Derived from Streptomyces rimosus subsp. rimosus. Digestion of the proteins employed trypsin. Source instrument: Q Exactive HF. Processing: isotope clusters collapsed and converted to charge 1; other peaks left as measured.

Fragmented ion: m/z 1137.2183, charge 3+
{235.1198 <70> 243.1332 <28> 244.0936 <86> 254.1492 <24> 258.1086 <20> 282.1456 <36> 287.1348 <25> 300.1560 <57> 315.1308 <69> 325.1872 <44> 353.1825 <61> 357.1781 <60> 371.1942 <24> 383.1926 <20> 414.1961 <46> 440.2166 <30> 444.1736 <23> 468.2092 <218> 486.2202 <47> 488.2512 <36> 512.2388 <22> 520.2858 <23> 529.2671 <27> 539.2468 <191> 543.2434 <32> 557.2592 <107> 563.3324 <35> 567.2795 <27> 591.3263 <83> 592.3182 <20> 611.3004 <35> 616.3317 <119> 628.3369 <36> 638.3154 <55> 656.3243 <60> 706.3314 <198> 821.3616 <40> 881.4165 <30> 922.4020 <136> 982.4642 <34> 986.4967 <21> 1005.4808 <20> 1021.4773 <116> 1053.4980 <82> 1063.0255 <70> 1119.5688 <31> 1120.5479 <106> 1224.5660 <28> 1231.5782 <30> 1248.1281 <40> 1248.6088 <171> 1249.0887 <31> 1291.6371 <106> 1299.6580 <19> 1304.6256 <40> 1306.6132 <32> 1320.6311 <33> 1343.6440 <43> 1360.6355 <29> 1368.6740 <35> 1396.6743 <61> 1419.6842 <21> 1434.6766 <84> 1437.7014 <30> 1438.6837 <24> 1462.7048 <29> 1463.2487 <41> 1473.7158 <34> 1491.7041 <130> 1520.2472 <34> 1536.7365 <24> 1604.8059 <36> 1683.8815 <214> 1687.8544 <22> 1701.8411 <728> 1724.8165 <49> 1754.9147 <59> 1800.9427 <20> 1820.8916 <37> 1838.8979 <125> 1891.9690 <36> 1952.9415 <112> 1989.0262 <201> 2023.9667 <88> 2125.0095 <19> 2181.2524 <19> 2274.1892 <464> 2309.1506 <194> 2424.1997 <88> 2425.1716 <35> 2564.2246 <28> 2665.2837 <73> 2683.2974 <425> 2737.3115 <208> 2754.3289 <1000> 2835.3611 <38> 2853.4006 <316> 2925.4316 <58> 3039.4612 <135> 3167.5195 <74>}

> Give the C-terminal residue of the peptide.
Arginine, symbol R.

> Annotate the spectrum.
706.3314 y6 | 821.3616 y7 | 922.4020 y8 | 1021.4773 y9 | 1120.5479 y10 | 1248.6088 y11 | 1434.6766 y12 | 1491.7041 y13 | 1604.8059 y14 | 1701.8411 y15 | 1838.8979 y16 | 1952.9415 y17 | 2023.9667 y18 | 2125.0095 y19 | 1063.0255 y19 2+ | 1119.5688 y20 2+ | 2309.1506 y21 | 2424.1997 y22 | 1248.1281 y23 2+ | 1291.6371 y24 2+ | 2683.2974 y25 | 2754.3289 y26 | 2853.4006 y27 | 1462.7048 y28 2+ | 3039.4612 y29 | 1520.2472 y29 2+ | 3167.5195 y31 | 243.1332 b2 | 300.1560 b3 | 371.1942 b4 | 486.2202 b5 | 557.2592 b6 | 656.3243 b7 | 986.4967 b11 | 529.2671 y5-NH3 | 1231.5782 y11-NH3 | 1473.7158 y13-H2O | 1820.8916 y16-H2O | 2564.2246 y24-H2O | 2665.2837 y25-H2O | 2737.3115 y26-NH3 | 2835.3611 y27-H2O | 282.1456 b3-H2O | 353.1825 b4-H2O | 468.2092 b5-H2O | 539.2468 b6-H2O | 638.3154 b7-H2O | 1368.6740 b15-H2O | 1343.6440 b27-H2O 2+ | 235.1198 internal-HP | 244.0936 internal-GAD | 258.1086 internal-ADA | 287.1348 internal-TAN | 315.1308 internal-GADA | 357.1781 internal-LGAD

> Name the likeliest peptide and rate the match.
#1 ELGADAVATSADALTANHPLGWQVVTDC(cam)TGNVR, probability 99%

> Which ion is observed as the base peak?
It is y26 at m/z 2754.3289: the last 26 residues (ATSADALTANHPLGWQVVTDCTGNVR), charge 1+.

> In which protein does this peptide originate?
2-deoxy-scyllo-inosamine dehydrogenase (neoA1, A0ABY3YUB6), residues 203 to 235.

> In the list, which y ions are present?
y6, y7, y8, y9, y10, y11, y12, y13, y14, y15, y16, y17, y18, y19, y20, y21, y22, y23, y24, y25, y26, y27, y28, y29 and y31.